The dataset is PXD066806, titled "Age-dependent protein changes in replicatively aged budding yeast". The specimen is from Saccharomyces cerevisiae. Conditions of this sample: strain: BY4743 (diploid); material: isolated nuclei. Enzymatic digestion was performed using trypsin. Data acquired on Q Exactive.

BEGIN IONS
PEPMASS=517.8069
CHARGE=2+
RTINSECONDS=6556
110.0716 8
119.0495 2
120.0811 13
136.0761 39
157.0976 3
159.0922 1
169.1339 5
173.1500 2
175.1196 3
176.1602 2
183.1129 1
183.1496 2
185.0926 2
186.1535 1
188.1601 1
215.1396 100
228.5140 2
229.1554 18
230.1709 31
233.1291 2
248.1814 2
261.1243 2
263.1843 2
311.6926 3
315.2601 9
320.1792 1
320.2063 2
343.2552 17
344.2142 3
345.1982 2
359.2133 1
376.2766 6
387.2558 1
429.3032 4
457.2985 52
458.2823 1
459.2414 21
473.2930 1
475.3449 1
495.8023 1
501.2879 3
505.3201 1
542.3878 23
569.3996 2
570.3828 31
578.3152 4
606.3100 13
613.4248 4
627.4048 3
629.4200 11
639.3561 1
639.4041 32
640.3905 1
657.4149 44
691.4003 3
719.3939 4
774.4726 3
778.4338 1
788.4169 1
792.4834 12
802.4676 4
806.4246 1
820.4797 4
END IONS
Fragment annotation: imm Y (136.0761), y2 (215.1396), whole tag (230.1709), int(YP-28) (233.1291), int(YP) (261.1243), a1 (315.2601), b1 (343.2552), a2 (429.3032), b2 (457.2985), a3 (542.3878), b3 (570.3828), y5 (578.3152), a4 (629.4200), b4-18 (639.4041), b4-17 (640.3905), b4 (657.4149), a5 (792.4834), b5-18 (802.4676), b5 (820.4797)
Ranking:
  [TMT6plex]-LNISYPV [85%]
  another sequence or form [15%]
Mass error: -1.8 ppm
Bond coverage: 5 of 6
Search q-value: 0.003
Protein match: Small ribosomal subunit protein eS6A (RPS6A, P0CX37)
Residues: 3-9
Species: Saccharomyces cerevisiae
Neutral mass: 1033.599 Da
Specificity: one end was not made by the enzyme
Residues the ladder does not order: P6-V7